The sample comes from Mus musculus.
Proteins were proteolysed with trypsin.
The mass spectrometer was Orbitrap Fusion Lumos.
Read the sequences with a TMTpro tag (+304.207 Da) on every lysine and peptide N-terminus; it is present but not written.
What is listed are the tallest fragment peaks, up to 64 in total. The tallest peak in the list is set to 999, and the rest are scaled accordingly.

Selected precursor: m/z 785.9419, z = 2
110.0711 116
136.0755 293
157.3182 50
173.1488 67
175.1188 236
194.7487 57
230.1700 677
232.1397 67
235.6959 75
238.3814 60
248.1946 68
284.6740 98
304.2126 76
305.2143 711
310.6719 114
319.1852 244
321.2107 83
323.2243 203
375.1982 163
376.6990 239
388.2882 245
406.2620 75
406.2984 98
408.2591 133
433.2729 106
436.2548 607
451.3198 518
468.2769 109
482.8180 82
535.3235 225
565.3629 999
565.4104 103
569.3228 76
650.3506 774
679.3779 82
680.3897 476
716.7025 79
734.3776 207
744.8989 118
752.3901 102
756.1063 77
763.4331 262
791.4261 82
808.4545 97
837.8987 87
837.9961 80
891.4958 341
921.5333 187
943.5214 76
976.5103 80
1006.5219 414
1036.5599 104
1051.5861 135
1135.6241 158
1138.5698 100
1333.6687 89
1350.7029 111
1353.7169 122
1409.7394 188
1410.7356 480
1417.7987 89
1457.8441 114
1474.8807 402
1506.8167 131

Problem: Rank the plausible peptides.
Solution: MVDLQN(deam)NK
Confidence in the match: very high, 99%
Other contenders: -

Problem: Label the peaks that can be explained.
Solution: 305.2143 [cleaved tag]; 408.2591 [a1]; 436.2548 [b1]; 451.3198 [y1]; 535.3235 [b2]; 565.3629 [y2]; 650.3506 [b3]; 680.3897 [y3]; 763.4331 [b4]; 791.4261 [y4-NH3]; 808.4545 [y4]; 891.4958 [b5]; 921.5333 [y5]; 1006.5219 [b6]; 1036.5599 [y6]; 1135.6241 [y7]

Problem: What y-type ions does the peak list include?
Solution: y1, y2, y3, y4, y5, y6 and y7.

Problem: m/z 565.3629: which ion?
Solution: The ion y2 accounts for m/z 565.3629: the last 2 residues (NK), charge 1+.